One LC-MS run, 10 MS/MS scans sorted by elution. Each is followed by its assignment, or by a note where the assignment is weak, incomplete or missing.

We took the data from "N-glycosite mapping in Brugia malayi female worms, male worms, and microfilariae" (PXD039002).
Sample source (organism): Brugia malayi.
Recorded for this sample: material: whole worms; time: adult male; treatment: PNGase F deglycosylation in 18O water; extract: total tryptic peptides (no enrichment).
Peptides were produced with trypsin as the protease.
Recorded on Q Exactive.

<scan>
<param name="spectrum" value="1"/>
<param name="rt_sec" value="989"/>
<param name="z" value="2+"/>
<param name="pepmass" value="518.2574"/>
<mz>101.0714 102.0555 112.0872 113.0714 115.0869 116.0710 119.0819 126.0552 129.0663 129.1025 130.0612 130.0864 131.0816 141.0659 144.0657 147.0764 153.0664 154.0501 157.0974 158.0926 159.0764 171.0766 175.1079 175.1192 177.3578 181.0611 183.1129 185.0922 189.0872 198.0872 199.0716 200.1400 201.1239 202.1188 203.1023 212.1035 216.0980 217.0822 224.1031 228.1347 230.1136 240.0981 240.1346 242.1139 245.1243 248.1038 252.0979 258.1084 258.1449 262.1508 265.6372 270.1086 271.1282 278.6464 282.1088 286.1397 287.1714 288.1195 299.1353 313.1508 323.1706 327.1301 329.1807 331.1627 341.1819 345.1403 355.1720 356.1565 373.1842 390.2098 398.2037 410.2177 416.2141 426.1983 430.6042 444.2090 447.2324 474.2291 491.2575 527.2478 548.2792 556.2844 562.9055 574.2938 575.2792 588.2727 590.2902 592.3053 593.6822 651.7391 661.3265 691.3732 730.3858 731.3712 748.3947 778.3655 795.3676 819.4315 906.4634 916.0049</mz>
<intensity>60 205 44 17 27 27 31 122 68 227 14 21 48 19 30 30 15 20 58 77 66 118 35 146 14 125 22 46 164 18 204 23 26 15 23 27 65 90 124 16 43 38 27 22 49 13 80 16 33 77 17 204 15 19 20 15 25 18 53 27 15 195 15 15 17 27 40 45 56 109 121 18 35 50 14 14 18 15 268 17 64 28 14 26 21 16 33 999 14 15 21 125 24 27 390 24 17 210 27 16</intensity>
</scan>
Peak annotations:
- Q immonium, 101.0714
- a1, 102.0555
- R-NH3 immonium, 112.0872
- internal AG, 129.0663
- internal GV-CO, 129.1025
- internal SA-CO, 131.0816
- internal SA-H2O, 141.0659
- internal GV, 157.0974
- y1-NH3, 158.0926
- internal SA, 159.0764
- internal TT-CO, 175.1079
- y1, 175.1192
- internal VT-H2O, 183.1129
- internal TT-H2O, 185.0922
- a2, 189.0872
- internal QS-H2O, 198.0872
- b2-H2O, 199.0716
- internal VT, 201.1239
- internal TQ-CO, 202.1188
- internal TT, 203.1023
- internal TQ-H2O, 212.1035
- internal QS, 216.0980
- b2, 217.0822
- internal AGV, 228.1347
- internal TQ, 230.1136
- internal GVT-H2O, 240.1346
- y2-NH3, 245.1243
- internal GVT, 258.1449
- y2, 262.1508
- b3-H2O, 270.1086
- b3, 288.1195
- internal TTQ-H2O, 313.1508
- b4-H2O, 327.1301
- internal AGVT, 329.1807
- internal TTQ, 331.1627
- b4, 345.1403
- y3-NH3, 373.1842
- y3, 390.2098
- y8++, 410.2177
- a5, 416.2141
- b5-H2O, 426.1983
- b5, 444.2090
- y4-NH3, 474.2291
- y4, 491.2575
- b6-H2O, 527.2478
- y5-H2O, 574.2938
- y5-NH3, 575.2792
- y5, 592.3053
- y6, 691.3732
- y7-H2O, 730.3858
- y7-NH3, 731.3712
- y7, 748.3947
- y8, 819.4315
- y9, 906.4634
Match: ESAGVTTQSR (confident, 99%)
Mods: none
Elemental formula: C40H70N14O18
Intensity explained: 75%
Protein's organism: Brugia malayi

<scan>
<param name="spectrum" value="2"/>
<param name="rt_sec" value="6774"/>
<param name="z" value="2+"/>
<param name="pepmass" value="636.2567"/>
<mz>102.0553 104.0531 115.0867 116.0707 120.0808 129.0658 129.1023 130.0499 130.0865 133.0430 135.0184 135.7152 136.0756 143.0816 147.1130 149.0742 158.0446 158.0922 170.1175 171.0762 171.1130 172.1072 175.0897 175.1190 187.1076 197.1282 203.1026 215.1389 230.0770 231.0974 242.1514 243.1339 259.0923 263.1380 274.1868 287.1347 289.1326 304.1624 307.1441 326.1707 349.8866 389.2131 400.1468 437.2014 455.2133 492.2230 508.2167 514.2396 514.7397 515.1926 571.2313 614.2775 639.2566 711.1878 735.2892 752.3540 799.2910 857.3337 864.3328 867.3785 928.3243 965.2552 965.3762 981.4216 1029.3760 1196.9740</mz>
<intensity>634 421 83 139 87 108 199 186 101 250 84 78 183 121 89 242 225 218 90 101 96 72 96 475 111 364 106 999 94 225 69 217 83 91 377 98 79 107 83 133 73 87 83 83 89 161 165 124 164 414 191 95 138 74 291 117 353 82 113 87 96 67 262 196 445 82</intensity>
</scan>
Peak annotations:
- a1, 102.0553
- M immonium, 104.0531
- C(cam) immonium, 133.0430
- y1-NH3, 158.0922
- y1, 175.1190
- internal TE-CO, 203.1026
- a2, 215.1389
- internal TE, 231.0974
- b2, 243.1339
- y2-NH3, 287.1347
- y2, 304.1624
- b3-H2O, 326.1707
- y6++, 400.1468
- b4-H2O, 455.2133
- y4, 492.2230
- y8++, 515.1926
- y5, 639.2566
- y6-CH4SO, 735.2892
- y6, 799.2910
- y7-CH4SO, 864.3328
- y7, 928.3243
- y8-CH4SO, 965.3762
- y8, 1029.3760
Match: EITEC[+57.0215]M[+15.9949]GMER (leaning, 80%) / EITEC[+57.0215]MGM[+15.9949]ER (doubtful, 20%)
Too few site-determining ions to place the modification firmly.

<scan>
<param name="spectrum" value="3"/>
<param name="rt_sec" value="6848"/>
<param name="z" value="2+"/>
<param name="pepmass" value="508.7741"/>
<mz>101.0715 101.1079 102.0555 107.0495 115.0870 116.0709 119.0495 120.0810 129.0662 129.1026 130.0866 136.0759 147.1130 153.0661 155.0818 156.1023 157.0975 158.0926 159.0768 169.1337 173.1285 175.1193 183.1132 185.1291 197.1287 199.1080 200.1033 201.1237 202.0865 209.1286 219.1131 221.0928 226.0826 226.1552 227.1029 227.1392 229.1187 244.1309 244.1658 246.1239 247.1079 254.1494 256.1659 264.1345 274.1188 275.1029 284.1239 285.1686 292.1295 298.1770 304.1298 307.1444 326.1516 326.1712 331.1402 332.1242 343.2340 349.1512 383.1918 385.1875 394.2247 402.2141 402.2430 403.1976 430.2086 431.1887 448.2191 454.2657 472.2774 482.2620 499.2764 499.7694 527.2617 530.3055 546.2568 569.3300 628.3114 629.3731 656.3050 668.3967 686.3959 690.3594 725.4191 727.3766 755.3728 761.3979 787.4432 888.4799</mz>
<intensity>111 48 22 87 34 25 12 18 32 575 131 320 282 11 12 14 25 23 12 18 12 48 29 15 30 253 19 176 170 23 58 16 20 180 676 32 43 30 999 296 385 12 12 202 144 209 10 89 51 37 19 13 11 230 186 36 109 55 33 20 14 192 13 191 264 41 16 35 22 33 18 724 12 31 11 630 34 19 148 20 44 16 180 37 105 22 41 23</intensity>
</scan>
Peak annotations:
- a1, 101.0715
- K immonium, 101.1079
- E immonium, 102.0555
- y1-H2O, 129.1026
- y1-NH3, 130.0866
- Y immonium, 136.0759
- y1, 147.1130
- internal GV, 157.0975
- internal VP-CO, 169.1337
- internal VP, 197.1287
- internal PE-CO, 199.1080
- internal EV-CO, 201.1237
- internal YG, 221.0928
- y2-H2O, 226.1552
- internal PE, 227.1029
- y2-NH3, 227.1392
- internal EV, 229.1187
- y2, 244.1658
- internal GVP, 254.1494
- a2, 264.1345
- b2-H2O, 274.1188
- b2-NH3, 275.1029
- y5++, 285.1686
- b2, 292.1295
- internal VPE, 326.1712
- b3-H2O, 331.1402
- b3-NH3, 332.1242
- y3, 343.2340
- b3, 349.1512
- internal GVPE, 383.1918
- b4-H2O, 430.2086
- b4-NH3, 431.1887
- b4, 448.2191
- y4-H2O, 454.2657
- y4, 472.2774
- parent-H2O++, 499.7694
- b5-H2O, 527.2617
- y5, 569.3300
- b6-H2O, 656.3050
- y6, 668.3967
- y7, 725.4191
- b7-H2O, 755.3728
- y8, 888.4799
Match: QYGVPEVPK (confident, 99%)
Mods: none
Elemental formula: C47H73N11O14
Intensity explained: 77%

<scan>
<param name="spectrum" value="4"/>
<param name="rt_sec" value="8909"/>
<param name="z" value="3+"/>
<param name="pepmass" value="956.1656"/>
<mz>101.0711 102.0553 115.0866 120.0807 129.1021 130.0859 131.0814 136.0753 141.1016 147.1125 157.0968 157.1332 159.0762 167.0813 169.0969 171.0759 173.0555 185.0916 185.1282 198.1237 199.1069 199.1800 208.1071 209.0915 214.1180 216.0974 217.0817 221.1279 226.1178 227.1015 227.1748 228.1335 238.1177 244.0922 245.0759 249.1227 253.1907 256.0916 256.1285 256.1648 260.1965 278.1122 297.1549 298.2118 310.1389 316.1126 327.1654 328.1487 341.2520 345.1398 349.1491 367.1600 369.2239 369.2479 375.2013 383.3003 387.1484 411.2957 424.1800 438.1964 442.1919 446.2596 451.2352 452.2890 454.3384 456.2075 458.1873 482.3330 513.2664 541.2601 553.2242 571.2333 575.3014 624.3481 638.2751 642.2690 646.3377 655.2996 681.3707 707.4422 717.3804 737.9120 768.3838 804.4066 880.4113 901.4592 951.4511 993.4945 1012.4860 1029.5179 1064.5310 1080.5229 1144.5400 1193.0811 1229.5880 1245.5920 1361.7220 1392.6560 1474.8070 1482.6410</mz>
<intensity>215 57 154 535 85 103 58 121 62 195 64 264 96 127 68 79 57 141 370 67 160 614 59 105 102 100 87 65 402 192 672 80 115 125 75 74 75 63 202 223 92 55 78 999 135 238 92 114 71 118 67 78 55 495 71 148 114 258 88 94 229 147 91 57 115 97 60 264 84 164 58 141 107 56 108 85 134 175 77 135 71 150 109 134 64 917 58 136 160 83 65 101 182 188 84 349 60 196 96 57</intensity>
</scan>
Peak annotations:
- Q immonium, 101.0711
- E immonium, 102.0553
- F immonium, 120.0807
- y1-H2O, 129.1021
- y1-NH3, 130.0859
- internal SA-CO, 131.0814
- internal AP-CO, 141.1016
- y1, 147.1125
- internal PS-CO, 157.0968
- internal IA-CO, 157.1332
- internal SA, 159.0762
- internal PS-H2O, 167.0813
- internal AP, 169.0969
- internal PS, 185.0916
- internal IA, 185.1282
- internal PQ-CO, 198.1237
- internal PE-CO, 199.1069
- a2, 199.1800
- internal PE-H2O, 209.0915
- internal NV, 214.1180
- internal TN, 216.0974
- internal TD, 217.0817
- internal FT-CO, 221.1279
- internal PQ, 226.1178
- internal PE, 227.1015
- b2, 227.1748
- internal NL, 228.1335
- internal PSA-H2O, 238.1177
- internal DQ, 244.0922
- internal ED, 245.0759
- internal FT, 249.1227
- internal PSA, 256.1285
- internal AIA, 256.1648
- y2, 260.1965
- internal APQ, 297.1549
- b3, 298.2118
- internal PET-H2O, 310.1389
- internal AED, 316.1126
- internal PSAA, 327.1654
- internal PET, 328.1487
- internal ETN, 345.1398
- internal IAIA, 369.2479
- internal NLF, 375.2013
- a4, 383.3003
- internal AAED, 387.1484
- b4, 411.2957
- internal PETN, 442.1919
- y4, 446.2596
- y9++, 451.2352
- a5, 454.3384
- internal QPET, 456.2075
- b5, 482.3330
- internal PETNV, 541.2601
- internal PSAAED, 571.2333
- y5, 575.3014
- y6, 646.3377
- internal PETNVN, 655.2996
- b7, 707.4422
- y7, 717.3804
- y8, 804.4066
- y9, 901.4592
- y10-NH3, 1012.4860
- y10, 1029.5179
- y20++, 1080.5229
- y11, 1144.5400
- y22++, 1193.0811
- y12, 1245.5920
- y13, 1392.6560
Match: LIAIAPQPETNVNLFTDQPSAAEDALK (confident, 99%)
Mods: none
Elemental formula: C127H204N32O43
Intensity explained: 83%

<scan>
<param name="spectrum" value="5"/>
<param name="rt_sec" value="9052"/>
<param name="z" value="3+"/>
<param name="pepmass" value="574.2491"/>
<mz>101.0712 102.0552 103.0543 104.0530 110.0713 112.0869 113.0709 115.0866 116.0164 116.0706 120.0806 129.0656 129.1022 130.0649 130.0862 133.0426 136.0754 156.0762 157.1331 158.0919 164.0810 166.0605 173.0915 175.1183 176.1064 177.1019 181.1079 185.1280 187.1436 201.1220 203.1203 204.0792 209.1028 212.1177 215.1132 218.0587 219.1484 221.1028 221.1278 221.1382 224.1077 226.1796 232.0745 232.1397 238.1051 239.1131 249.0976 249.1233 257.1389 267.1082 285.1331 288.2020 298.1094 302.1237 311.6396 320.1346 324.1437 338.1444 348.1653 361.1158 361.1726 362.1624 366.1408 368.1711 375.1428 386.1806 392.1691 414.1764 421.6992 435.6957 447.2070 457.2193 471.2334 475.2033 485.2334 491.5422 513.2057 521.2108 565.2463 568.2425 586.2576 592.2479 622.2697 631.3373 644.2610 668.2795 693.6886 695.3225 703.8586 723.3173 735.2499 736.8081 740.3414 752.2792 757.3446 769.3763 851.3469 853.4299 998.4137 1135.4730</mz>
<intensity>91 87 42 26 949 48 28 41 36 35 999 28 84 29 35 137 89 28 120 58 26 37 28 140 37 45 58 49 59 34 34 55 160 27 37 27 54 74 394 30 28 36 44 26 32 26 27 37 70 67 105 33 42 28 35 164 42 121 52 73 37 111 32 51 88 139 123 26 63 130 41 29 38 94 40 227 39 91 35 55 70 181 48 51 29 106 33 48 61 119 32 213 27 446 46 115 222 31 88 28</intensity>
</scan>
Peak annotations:
- E immonium, 102.0552
- H immonium, 110.0713
- R-NH3 immonium, 112.0869
- F immonium, 120.0806
- C(cam) immonium, 133.0426
- y1-NH3, 158.0919
- y1, 175.1183
- internal HA-CO, 181.1079
- internal C[+57.0215]A-CO, 204.0792
- internal HA, 209.1028
- y2-NH3, 215.1132
- internal C[+57.0215]G, 218.0587
- a2, 221.1278
- internal C[+57.0215]A, 232.0745
- y2, 232.1397
- internal EH-CO, 239.1131
- internal EH-H2O, 249.0976
- b2, 249.1233
- internal FH-CO, 257.1389
- internal EH, 267.1082
- internal FH, 285.1331
- internal HAE-H2O, 320.1346
- internal HAE, 338.1444
- internal C[+57.0215]AE, 361.1158
- b6++, 362.1624
- b3-H2O, 368.1711
- y3-NH3, 375.1428
- b3, 386.1806
- y3, 392.1691
- internal EHF, 414.1764
- b7++, 435.6957
- b4, 457.2193
- internal HAEH, 475.2033
- b8++, 485.2334
- y12+++, 491.5422
- y4, 521.2108
- b9++, 565.2463
- y9++, 568.2425
- b5, 586.2576
- y5, 592.2479
- y11++, 668.2795
- a6, 695.3225
- b6, 723.3173
- y6-NH3, 735.2499
- y12++, 736.8081
- y6, 752.2792
- y7, 851.3469
- y8, 998.4137
- y9, 1135.4730
Match: TFHAEHFVC[+57.0215]AEC[+57.0215]GR (confident, 99%)
Mods: carbamidomethylation on C9 and carbamidomethylation on C12
Elemental formula: C73H105N23O22S2
Intensity explained: 75%
Protein's organism: Brugia malayi

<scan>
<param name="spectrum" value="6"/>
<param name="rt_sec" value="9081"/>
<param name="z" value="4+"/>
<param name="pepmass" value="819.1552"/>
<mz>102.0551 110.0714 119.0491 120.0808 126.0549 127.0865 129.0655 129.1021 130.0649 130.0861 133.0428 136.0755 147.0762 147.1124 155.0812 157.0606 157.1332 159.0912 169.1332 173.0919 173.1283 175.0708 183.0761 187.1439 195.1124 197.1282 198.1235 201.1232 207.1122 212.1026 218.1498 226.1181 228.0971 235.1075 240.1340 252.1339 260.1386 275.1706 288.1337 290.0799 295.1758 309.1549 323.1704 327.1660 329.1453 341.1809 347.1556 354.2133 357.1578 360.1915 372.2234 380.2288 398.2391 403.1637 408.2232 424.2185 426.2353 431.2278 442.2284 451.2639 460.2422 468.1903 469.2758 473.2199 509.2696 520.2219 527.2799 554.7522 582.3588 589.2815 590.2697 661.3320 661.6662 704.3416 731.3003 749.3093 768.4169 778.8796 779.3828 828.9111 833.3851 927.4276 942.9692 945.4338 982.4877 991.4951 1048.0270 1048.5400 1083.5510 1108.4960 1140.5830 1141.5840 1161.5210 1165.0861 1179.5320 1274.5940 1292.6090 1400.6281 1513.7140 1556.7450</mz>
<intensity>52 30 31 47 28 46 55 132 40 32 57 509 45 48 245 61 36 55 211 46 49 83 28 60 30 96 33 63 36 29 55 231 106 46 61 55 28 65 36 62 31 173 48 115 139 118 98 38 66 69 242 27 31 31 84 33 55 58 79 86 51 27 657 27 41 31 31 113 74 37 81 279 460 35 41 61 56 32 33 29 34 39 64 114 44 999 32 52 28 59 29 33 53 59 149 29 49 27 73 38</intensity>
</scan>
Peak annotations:
- E immonium, 102.0551
- internal PG-CO, 127.0865
- internal GA, 129.0655
- y1-H2O, 129.1021
- y1-NH3, 130.0861
- C(cam) immonium, 133.0428
- Y immonium, 136.0755
- a2, 147.0762
- y1, 147.1124
- internal PG, 155.0812
- b2-H2O, 157.0606
- W immonium, 159.0912
- internal PV-CO, 169.1332
- internal AT, 173.0919
- b2, 175.0708
- internal PP, 195.1124
- internal PV, 197.1282
- y2-NH3, 201.1232
- internal YA-CO, 207.1122
- y2, 218.1498
- internal PGA, 226.1181
- b3-H2O, 228.0971
- internal YA, 235.1075
- internal PPG, 252.1339
- internal TW-CO, 260.1386
- y3, 275.1706
- internal TW, 288.1337
- internal EC[+57.0215], 290.0799
- internal PPGA, 323.1704
- internal PGAT, 327.1660
- b4-H2O, 329.1453
- b4, 347.1556
- y4-H2O, 354.2133
- internal C[+57.0215]PV, 357.1578
- internal PVY, 360.1915
- y4, 372.2234
- internal IEC[+57.0215], 403.1637
- internal PGATV, 426.2353
- internal PVYA, 431.2278
- y9++, 442.2284
- b5, 460.2422
- y5, 469.2758
- internal C[+57.0215]PVY, 520.2219
- internal PGATVT, 527.2799
- y6, 582.3588
- b6, 589.2815
- y19+++, 661.3320
- y19+++ M+1, 661.6662
- b7-H2O, 731.3003
- b7, 749.3093
- y8, 768.4169
- y14++, 778.8796
- y14++ M+1, 779.3828
- b9-H2O, 927.4276
- y18++, 942.9692
- b9, 945.4338
- y19-H2O++, 982.4877
- y19++, 991.4951
- y20++, 1048.0270
- y21++, 1083.5510
- b10, 1108.4960
- y11, 1140.5830
- y11 M+1, 1141.5840
- b11-H2O, 1161.5210
- y22++, 1165.0861
- b11, 1179.5320
- b12-H2O, 1274.5940
- b12, 1292.6090
- y14, 1556.7450
Match: SSATIEC[+57.0215]PVYAIPGATVTWEKEDGELPPGAK (confident, 99%)
Mods: carbamidomethylation on C7
Elemental formula: C145H225N35O49S
Intensity explained: 82%
Protein's organism: Brugia malayi

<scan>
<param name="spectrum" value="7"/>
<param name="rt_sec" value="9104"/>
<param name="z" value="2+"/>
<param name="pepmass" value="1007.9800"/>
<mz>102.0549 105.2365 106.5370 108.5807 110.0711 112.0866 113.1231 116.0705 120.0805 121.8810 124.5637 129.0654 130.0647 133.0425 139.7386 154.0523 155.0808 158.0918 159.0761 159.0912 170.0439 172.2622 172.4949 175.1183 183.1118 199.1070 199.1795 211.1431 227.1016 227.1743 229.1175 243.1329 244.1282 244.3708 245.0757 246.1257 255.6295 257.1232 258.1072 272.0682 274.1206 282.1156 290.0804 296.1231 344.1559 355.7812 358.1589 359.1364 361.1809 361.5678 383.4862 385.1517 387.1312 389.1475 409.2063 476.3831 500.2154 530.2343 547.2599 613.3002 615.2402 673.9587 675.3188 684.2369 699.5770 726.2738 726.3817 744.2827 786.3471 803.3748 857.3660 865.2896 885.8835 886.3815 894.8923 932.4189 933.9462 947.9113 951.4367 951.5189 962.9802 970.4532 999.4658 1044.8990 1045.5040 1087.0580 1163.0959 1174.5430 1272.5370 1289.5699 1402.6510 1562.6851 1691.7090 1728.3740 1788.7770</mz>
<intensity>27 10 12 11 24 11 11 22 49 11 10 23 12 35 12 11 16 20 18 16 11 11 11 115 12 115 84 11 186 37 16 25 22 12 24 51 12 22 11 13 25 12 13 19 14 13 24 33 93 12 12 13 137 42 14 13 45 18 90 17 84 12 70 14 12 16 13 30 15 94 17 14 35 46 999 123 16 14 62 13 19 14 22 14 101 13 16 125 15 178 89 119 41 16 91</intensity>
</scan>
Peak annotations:
- E immonium, 102.0549
- R-NH3 immonium, 112.0866
- C(cam) immonium, 133.0425
- y1-NH3, 158.0918
- W immonium, 159.0912
- y1, 175.1183
- internal PE-CO, 199.1070
- a2, 199.1795
- internal LP, 211.1431
- internal PE, 227.1016
- b2, 227.1743
- internal LD, 229.1175
- internal EL, 243.1329
- internal DE, 245.0757
- internal C[+57.0215]L-CO, 246.1257
- internal QQ, 257.1232
- internal EQ, 258.1072
- internal EC[+57.0215]-H2O, 272.0682
- internal C[+57.0215]L, 274.1206
- internal EC[+57.0215], 290.0804
- y3-NH3, 344.1559
- internal LDE, 358.1589
- y3, 361.1809
- internal PEC[+57.0215], 387.1312
- internal C[+57.0215]LD, 389.1475
- internal LPEC[+57.0215], 500.2154
- y4-NH3, 530.2343
- y4, 547.2599
- b5, 613.3002
- internal PEC[+57.0215]LD, 615.2402
- y5, 675.3188
- b6, 726.3817
- internal PEC[+57.0215]LDE, 744.2827
- y6-NH3, 786.3471
- y6, 803.3748
- y14-H2O++, 885.8835
- y14-NH3++, 886.3815
- y14++, 894.8923
- y7, 932.4189
- y15++, 951.4367
- b8, 970.4532
- parent-NH3++, 999.4658
- y8, 1045.5040
- y9, 1174.5430
- y10-NH3, 1272.5370
- y10, 1289.5699
- y11, 1402.6510
- y12, 1562.6851
- y14, 1788.7770
Match: LLPEC[+57.0215]LDELEQQWGER (confident, 99%)
Mods: carbamidomethylation on C5
Elemental formula: C87H135N23O30S
Intensity explained: 83%
Protein's organism: Brugia malayi

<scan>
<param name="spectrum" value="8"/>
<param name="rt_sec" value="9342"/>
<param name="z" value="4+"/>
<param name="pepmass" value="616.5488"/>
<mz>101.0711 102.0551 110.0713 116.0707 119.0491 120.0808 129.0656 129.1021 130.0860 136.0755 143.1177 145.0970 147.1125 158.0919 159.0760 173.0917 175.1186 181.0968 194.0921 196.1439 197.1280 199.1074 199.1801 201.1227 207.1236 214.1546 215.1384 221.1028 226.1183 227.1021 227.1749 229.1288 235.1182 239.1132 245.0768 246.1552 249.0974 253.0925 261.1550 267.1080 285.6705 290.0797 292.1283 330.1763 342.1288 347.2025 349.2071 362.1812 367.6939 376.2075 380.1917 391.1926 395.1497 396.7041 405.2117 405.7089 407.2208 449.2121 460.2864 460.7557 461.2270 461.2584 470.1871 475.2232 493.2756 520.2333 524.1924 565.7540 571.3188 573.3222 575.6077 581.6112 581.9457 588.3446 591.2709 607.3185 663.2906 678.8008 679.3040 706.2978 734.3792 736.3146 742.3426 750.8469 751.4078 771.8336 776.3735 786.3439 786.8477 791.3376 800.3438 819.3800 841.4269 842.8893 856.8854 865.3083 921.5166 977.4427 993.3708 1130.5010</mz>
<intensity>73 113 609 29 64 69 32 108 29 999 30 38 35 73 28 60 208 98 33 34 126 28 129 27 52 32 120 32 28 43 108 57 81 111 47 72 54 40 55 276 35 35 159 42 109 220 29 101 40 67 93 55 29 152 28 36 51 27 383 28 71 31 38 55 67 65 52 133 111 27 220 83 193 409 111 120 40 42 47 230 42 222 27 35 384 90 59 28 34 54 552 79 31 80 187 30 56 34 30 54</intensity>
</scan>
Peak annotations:
- Q immonium, 101.0711
- E immonium, 102.0551
- H immonium, 110.0713
- internal AG, 129.0656
- Y immonium, 136.0755
- internal TA-CO, 145.0970
- y1-NH3, 158.0919
- internal TA, 173.0917
- y1, 175.1186
- internal LT-H2O, 197.1280
- internal EP-CO, 199.1074
- internal LI-CO, 199.1801
- internal PH-CO, 207.1236
- internal LT, 215.1384
- internal EP, 227.1021
- internal LI, 227.1749
- y2-NH3, 229.1288
- internal PH, 235.1182
- a2, 239.1132
- internal ED, 245.0768
- y2, 246.1552
- b2-H2O, 249.0974
- b2, 267.1080
- y5-H2O++, 285.6705
- internal C[+57.0215]E, 290.0797
- internal YQ, 292.1283
- y3-NH3, 330.1763
- internal PED, 342.1288
- y3, 347.2025
- b3-H2O, 362.1812
- y6-NH3++, 367.6939
- y6++, 376.2075
- b3, 380.1917
- internal PHC[+57.0215], 395.1497
- internal LYQ, 405.2117
- y4, 460.2864
- y8++, 461.2584
- internal PEDAG, 470.1871
- b4, 493.2756
- internal PHC[+57.0215]E, 524.1924
- b9++, 565.7540
- y5-NH3, 571.3188
- y5, 588.3446
- b5, 607.3185
- b11++, 678.8008
- b11++ M+1, 679.3040
- y6-NH3, 734.3792
- b12++, 736.3146
- y6, 751.4078
- b13++, 771.8336
- b14-H2O++, 791.3376
- b14++, 800.3438
- b7, 841.4269
- b15++, 856.8854
- y8, 921.5166
- y17-NH3++, 977.4427
- b9, 1130.5010
Match: HELINPHC[+57.0215]EPEDAGLYQLTAR (confident, 99%)
Mods: carbamidomethylation on C8
Elemental formula: C106H163N31O35S
Intensity explained: 74%

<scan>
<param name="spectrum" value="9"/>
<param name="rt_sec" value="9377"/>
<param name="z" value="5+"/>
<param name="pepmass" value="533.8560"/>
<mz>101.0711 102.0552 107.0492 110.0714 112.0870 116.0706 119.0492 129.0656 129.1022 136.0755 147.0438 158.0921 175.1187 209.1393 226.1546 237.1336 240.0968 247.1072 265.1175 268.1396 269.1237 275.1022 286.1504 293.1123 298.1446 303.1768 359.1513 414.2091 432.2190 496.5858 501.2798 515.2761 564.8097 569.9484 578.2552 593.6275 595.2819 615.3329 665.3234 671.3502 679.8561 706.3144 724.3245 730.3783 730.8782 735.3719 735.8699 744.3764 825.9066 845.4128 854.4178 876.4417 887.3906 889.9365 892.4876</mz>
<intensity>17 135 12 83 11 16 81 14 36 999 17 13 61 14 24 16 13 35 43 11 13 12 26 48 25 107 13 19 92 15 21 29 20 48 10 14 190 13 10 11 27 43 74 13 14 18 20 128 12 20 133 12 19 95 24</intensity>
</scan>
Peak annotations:
- Q immonium, 101.0711
- E immonium, 102.0552
- H immonium, 110.0714
- R-NH3 immonium, 112.0870
- internal GA, 129.0656
- Y immonium, 136.0755
- y1-NH3, 158.0921
- y1, 175.1187
- internal HV-CO, 209.1393
- b2, 226.1546
- internal HV, 237.1336
- internal EY-CO, 265.1175
- internal EY-H2O, 275.1022
- y2-NH3, 286.1504
- internal EY, 293.1123
- y4++, 298.1446
- y2, 303.1768
- y3-H2O, 414.2091
- y3, 432.2190
- b13+++, 496.5858
- b9++, 515.2761
- b10++, 564.8097
- b15+++, 569.9484
- y4-NH3, 578.2552
- b16+++, 593.6275
- y4, 595.2819
- b11++, 615.3329
- internal PTTVEH, 665.3234
- b12++, 679.8561
- y5-H2O, 706.3144
- y5, 724.3245
- b13-H2O++, 735.3719
- b13-NH3++, 735.8699
- b13++, 744.3764
- b14++, 825.9066
- b15-H2O++, 845.4128
- b15++, 854.4178
- y6, 887.3906
- b16++, 889.9365
- b8, 892.4876
Match: KPTTVEHVHVTEEYGAYEYEQR (confident, 99%)
Mods: none
Elemental formula: C118H173N31O40
Intensity explained: 90%
Protein's organism: Brugia malayi

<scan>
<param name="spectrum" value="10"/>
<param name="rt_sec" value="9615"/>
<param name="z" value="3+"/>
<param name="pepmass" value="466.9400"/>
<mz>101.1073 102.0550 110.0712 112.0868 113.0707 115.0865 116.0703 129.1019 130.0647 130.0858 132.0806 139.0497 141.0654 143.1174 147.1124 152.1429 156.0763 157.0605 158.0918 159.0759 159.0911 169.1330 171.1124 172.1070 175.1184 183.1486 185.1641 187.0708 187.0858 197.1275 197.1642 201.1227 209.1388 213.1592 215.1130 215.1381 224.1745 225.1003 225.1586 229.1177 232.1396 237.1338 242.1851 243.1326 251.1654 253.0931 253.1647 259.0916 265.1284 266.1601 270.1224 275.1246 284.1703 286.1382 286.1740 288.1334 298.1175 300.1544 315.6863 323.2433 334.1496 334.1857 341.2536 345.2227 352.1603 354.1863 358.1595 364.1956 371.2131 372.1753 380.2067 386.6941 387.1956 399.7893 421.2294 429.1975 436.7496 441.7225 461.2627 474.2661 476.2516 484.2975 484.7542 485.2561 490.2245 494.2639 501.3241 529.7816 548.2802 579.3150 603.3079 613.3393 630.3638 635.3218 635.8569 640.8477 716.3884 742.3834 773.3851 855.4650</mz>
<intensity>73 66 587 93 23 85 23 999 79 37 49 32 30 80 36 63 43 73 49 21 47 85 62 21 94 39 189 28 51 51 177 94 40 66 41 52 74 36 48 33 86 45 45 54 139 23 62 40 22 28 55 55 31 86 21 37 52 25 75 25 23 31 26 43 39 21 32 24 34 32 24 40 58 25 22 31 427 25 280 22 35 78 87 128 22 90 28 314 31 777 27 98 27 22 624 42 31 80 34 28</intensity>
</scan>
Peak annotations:
- a1, 101.1073
- E immonium, 102.0550
- R-NH3 immonium, 112.0868
- internal VA-CO, 143.1174
- y1-NH3, 158.0918
- internal AD-CO, 159.0759
- internal VA, 171.1124
- y1, 175.1184
- internal LV-CO, 185.1641
- internal AD, 187.0708
- internal DL-CO, 201.1227
- internal LV, 213.1592
- y2-NH3, 215.1130
- internal LE-CO, 215.1381
- b2-H2O, 224.1745
- b2-NH3, 225.1586
- internal DL, 229.1177
- y2, 232.1396
- b2, 242.1851
- internal LE, 243.1326
- y4++, 251.1654
- internal EE, 259.0916
- internal VAD, 286.1382
- internal ADL, 300.1544
- y5++, 315.6863
- b3-H2O, 323.2433
- b3, 341.2536
- internal DLE, 358.1595
- y3-NH3, 371.2131
- internal LEE, 372.1753
- y6++, 380.2067
- internal ADLE, 429.1975
- y7++, 436.7496
- parent-NH3+++, 461.2627
- y4-NH3, 484.2975
- y8-H2O++, 485.2561
- y8++, 494.2639
- y4, 501.3241
- y9++, 529.7816
- y10++, 579.3150
- y5-NH3, 613.3393
- y5, 630.3638
- y11++, 635.8569
- y6-NH3, 742.3834
- y7-NH3, 855.4650
Match: KLVADLEELRGR (confident, 99%)
Mods: none
Elemental formula: C60H107N19O19
Intensity explained: 56%
Protein's organism: Brugia malayi